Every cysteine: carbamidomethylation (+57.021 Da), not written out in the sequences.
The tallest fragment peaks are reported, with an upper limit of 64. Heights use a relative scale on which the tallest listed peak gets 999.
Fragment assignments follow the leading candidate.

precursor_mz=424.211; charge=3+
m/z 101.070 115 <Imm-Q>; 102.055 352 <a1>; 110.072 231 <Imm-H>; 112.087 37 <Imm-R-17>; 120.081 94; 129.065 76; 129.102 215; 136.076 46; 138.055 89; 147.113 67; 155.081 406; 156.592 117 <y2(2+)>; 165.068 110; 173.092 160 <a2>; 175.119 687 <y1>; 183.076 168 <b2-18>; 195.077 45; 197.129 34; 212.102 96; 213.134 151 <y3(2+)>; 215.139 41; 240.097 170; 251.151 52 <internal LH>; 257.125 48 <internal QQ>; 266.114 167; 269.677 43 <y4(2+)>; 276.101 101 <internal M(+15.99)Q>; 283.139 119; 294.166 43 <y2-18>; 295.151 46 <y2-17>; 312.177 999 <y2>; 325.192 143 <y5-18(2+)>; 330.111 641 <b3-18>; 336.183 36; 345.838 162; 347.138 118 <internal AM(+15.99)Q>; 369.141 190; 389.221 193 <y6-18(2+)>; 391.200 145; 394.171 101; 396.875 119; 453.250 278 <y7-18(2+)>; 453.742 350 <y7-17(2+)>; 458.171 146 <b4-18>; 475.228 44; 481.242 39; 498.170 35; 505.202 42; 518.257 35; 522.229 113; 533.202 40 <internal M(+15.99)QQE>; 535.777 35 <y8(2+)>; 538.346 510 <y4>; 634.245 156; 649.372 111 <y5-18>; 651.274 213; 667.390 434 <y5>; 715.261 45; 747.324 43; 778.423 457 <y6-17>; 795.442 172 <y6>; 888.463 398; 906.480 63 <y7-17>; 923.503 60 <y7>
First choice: EAM(+15.99)QQEILHR
How sure: 99%
Modified residues: oxidation on M3
Molecular formula: C52H87N17O18S
Calculated monoisotopic mass: 1269.6136 Da
Share of listed intensity explained: 66%
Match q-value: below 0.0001
Source protein: Clustered mitochondria protein homolog (CLU1, A0A8S8ZTN5)
Position in protein: 775-784
Precursor neutral mass: 1269.611 Da
Stretches of unproven order: E1-A2

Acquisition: Species sampled: Sordaria macrospora. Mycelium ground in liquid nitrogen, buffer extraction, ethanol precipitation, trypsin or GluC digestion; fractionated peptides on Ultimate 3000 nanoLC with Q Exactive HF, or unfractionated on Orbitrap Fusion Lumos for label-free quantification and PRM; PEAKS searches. The sample: strain: R19027 (wild type); genotype: wild type; genome: PRJNA391581; material: mycelium; time: 7 days; medium: BMM liquid medium; method: trypsin digestion, pH 8. Digestion was done with trypsin.